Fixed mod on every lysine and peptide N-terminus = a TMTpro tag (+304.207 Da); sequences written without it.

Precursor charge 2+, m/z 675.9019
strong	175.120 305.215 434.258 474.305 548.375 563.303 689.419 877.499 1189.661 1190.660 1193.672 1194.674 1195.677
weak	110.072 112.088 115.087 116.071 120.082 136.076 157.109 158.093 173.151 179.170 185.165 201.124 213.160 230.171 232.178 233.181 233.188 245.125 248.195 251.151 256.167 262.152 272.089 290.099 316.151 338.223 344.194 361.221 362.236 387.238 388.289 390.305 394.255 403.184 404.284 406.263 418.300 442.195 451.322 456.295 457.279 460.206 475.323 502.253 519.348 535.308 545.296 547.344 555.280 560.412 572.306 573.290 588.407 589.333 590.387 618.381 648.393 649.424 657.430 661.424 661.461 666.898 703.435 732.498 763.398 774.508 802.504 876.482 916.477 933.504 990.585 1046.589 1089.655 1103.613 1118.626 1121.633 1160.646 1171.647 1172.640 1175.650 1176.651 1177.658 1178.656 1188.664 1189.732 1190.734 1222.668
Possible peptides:
1. LGLSSDLVSR, 99%
Formula: C52[13C]7H104N14[15N]2O19
Theoretical neutral mass: 1349.7839 Da
Explained intensity: 36%
Bond coverage: 8 of 9
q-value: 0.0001
Protein: Protein mono-ADP-ribosyltransferase PARP12 (Parp12, Q8BZ20)
Location: 222-231
Organism: Mus musculus
Order not shown by the fragments: none
Labelled peaks: 474.31 [y4], 175.12 [y1], 877.50 [b6], 305.22 [tag ion], 933.50 [y9], 418.30 [b1], 245.13 [y2-NH3], 588.41 [b3], 158.09 [y1-NH3], 390.31 [a1], 475.32 [b2], 990.59 [b7], 262.15 [y2], 763.40 [y7], 112.09 [immonium R-NH3], 403.18 [LSSD internal], 290.10 [SSD internal], 361.22 [y3], 589.33 [y5], 876.48 [y8], 344.19 [y3-NH3], 572.31 [y5-NH3], 456.30 [y4-H2O], 916.48 [y9-NH3], 560.41 [a3], 666.90 [parent-H2O++], 457.28 [y4-NH3], 316.15 [SDL internal], 272.09 [SSD-H2O internal], 657.43 [b4-H2O], 157.11 [y1-H2O], 1089.66 [b8]

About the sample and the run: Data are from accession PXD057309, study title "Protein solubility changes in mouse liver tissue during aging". Sample origin: Mus musculus. The sample: run type: fraction series; material: liver; fraction: 48. The digesting enzyme was trypsin. Instrument = Orbitrap Exploris 480; fragmentation = HCD.